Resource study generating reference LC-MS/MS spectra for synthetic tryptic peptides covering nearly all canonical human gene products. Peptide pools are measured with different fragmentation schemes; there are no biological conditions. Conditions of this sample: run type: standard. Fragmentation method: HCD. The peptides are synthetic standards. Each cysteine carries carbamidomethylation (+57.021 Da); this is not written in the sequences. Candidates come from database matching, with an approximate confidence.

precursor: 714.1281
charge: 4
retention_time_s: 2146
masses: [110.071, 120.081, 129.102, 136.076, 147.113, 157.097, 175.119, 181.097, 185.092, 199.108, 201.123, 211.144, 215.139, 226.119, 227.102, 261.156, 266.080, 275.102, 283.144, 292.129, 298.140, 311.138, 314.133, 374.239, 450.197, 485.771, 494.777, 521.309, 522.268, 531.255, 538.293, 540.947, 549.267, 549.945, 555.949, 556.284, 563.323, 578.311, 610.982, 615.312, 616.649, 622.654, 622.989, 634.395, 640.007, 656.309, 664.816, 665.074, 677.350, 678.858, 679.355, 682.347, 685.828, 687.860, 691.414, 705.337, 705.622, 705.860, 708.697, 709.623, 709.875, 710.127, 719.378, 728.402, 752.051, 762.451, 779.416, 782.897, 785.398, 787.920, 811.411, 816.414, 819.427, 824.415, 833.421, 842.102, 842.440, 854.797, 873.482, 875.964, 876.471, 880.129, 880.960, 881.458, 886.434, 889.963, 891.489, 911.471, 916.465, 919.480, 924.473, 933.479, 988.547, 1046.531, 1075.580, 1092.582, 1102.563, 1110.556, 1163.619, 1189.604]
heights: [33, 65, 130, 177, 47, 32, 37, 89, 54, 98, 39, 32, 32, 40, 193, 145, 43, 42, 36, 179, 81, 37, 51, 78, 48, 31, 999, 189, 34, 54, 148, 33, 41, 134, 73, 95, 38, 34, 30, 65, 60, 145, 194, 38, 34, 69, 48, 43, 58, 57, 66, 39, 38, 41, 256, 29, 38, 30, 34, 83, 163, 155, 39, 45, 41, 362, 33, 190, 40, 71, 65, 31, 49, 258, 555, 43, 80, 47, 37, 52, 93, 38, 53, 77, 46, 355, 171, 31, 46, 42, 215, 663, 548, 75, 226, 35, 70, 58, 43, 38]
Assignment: YQGTVKPTFRNGSQTLSPEAGIFINK, 0.99
Formula: C128H201N35O39; Precursor mass error: +0.4 ppm; Matched intensity: 78%; Backbone bonds with an ion: 15 of 25; Neutral mass: 2852.483 Da; Residues whose order the peaks leave open: Y1-Q2, G3-T4, K6-Q14
Fragment ions: 147.113 y1; 261.156 y2; 374.239 y3; 521.309 y4; 634.395 y5; 691.414 y6; 762.451 y7; 891.489 y8; 988.547 y9; 494.777 y9^2; 1075.580 y10; 538.293 y10^2; 854.797 y24^3; 292.129 b2; 450.197 b4; 549.267 b5; 782.897 b14^2; 522.268 b14^3; 833.421 b15^2; 555.949 b15^3; 889.963 b16^2; 933.479 b17^2; 622.654 b17^3; 1046.531 b19^2; 1110.556 b21^2; 129.102 y1-H2O; 873.482 y8-H2O; 485.771 y9-H2O^2; 275.102 b2-NH3; 531.255 b5-H2O; 824.415 b15-H2O^2; 880.960 b16-H2O^2; 924.473 b17-H2O^2; 709.623 p-H2O^4; 709.875 p-NH3^4; 157.097 int SP-CO; 181.097 int PT-H2O; 185.092 int SP; 199.108 int PT; 201.123 int TV; 215.139 int TL; 227.102 int PE; 298.140 int PEA; 314.133 int SPE; 615.312 int PEAGIF; 120.081 imm(F); 136.076 imm(Y); 556.284 b15^3 isotope; 622.989 b17^3 isotope; 710.127 p-NH3^4 isotope; 881.458 b16-H2O^2 isotope